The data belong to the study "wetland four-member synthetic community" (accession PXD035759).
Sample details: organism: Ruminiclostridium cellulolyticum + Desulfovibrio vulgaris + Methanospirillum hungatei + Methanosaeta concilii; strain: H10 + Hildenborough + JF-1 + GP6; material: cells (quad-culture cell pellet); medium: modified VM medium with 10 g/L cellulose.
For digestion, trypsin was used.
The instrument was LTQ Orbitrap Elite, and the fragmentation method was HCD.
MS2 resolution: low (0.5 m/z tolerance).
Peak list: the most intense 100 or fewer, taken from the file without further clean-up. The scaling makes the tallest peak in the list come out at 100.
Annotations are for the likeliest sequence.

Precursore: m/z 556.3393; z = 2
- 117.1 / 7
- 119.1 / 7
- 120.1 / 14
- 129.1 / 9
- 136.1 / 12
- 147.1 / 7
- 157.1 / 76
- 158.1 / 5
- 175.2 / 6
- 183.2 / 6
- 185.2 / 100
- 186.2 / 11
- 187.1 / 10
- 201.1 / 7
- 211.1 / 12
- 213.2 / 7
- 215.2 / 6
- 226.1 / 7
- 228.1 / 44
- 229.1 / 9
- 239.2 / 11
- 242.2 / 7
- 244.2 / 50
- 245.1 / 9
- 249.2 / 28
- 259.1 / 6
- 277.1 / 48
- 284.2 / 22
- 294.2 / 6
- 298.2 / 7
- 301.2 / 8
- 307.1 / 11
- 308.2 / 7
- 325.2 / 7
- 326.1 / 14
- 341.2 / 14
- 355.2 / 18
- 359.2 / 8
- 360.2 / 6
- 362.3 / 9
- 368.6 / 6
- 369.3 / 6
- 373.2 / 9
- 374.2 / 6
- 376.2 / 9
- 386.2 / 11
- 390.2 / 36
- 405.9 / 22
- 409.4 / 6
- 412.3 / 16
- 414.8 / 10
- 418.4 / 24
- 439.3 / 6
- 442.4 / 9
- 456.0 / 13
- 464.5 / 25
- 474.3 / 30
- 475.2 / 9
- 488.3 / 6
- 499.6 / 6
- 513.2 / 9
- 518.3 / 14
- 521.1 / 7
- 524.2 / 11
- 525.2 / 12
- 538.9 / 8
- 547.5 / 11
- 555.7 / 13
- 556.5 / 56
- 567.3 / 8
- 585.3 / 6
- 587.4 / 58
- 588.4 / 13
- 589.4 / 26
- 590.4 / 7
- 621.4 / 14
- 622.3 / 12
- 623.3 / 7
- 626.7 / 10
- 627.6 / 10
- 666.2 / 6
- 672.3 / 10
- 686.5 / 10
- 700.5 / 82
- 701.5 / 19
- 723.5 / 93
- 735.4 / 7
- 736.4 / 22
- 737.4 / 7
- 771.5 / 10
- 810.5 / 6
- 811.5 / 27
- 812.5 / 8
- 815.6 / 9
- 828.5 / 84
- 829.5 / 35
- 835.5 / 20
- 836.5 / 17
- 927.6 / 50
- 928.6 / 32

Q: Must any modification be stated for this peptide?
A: None to report.

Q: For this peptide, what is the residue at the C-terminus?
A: Lysine, symbol K.

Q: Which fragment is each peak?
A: b2 = 185.2, y7 = 828.5, y6 = 700.5, a2 = 157.1, y5 = 587.4, y2 = 244.2, y8 = 927.6, y7 isotope = 829.5, y8 isotope = 928.6, y4 = 474.3, y8++ = 464.5, b3 = 284.2, y6 isotope = 701.5, b4 = 412.3, y5 isotope = 588.4, precursor-H2O++ = 547.5, y7++ = 414.8, y3 = 373.2, y1-H2O = 129.1, y4 isotope = 475.2, y2-H2O = 226.1, y1 = 147.1, y7-H2O = 810.5, y5++ = 294.2

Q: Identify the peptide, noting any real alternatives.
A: ALVQILTEPK
Probability correct: 99%

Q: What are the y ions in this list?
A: y1, y2, y3, y4, y5, y6, y7 and y8.